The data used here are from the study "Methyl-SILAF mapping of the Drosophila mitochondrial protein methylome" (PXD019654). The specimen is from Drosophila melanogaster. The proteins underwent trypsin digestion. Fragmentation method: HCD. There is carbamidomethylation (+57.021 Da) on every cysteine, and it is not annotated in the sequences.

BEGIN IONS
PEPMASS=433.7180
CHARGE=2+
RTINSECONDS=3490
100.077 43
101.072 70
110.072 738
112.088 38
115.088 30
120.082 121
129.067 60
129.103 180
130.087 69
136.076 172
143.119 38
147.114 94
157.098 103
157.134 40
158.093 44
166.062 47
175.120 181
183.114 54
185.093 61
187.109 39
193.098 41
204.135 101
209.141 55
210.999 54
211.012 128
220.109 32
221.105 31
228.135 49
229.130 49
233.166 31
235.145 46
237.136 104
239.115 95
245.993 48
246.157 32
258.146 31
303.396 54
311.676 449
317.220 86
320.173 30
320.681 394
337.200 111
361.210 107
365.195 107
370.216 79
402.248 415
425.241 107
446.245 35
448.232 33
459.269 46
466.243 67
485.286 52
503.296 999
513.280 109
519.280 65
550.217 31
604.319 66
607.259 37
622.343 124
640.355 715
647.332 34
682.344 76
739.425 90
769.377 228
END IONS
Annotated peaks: 769.377 y7+, 129.103 y1-H2O+, 136.076 Y immonium, 157.098 a2+, 204.135 y2+, 147.114 y1+, 317.220 y3+, 682.344 y6+, 130.087 y1-NH3+, 519.280 y5+, 185.093 b2+, 187.109 y2-NH3+, 550.217 b5+
Peptide matches: {"PSYSDLGK": 0.90}
Modified residues: none
Elemental formula: C38H59N9O14
Error: +3.8 ppm
Matched intensity: 17%
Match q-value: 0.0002
Protein match: Voltage-dependent anion-selective channel (porin, Q94920)
Species: Drosophila melanogaster
Precursor neutral mass: 865.421 Da
Termini: one end was not made by the enzyme
Order taken from the database: S4-D5